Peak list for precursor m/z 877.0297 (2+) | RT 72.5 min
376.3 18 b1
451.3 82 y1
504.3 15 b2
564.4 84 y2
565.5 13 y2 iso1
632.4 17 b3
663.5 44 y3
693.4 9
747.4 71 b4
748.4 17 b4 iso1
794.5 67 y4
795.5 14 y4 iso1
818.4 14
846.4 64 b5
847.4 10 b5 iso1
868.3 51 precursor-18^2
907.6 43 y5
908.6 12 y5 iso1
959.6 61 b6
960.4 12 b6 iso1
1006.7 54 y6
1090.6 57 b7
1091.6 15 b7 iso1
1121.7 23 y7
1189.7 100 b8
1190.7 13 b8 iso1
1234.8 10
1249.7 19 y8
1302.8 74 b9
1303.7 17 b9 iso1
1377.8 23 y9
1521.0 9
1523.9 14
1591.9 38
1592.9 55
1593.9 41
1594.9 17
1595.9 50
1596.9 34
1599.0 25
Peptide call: (tmtpro)-AQQDVIMVLK(tmtpro)
Assignment confidence: very strong
Next best: none
Molecular formula: C66[13C]14H139N15[15N]4O21S | Monoisotopic mass: 1752.0465 Da | Matched intensity: 78% | Bond coverage: 9 of 9 | From protein: Lipopolysaccharide-responsive and beige-like anchor protein (LRBA, P50851) | Organism: Homo sapiens | Neutral mass: 1752.045 Da | Stretches of unproven order: none

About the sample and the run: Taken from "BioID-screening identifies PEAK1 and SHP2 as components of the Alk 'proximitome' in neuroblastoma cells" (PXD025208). Sample from Homo sapiens. The sample: strain: neuroblastoma cell line expressing inducible ALK-BirA*; material: cells; extract: streptavidin pull-down of biotinylated proteins. Digestion enzyme: trypsin. The spectra come from Orbitrap Fusion Lumos, and fragmentation was by CID. Low-resolution MS/MS; allow 0.5 m/z on fragment masses.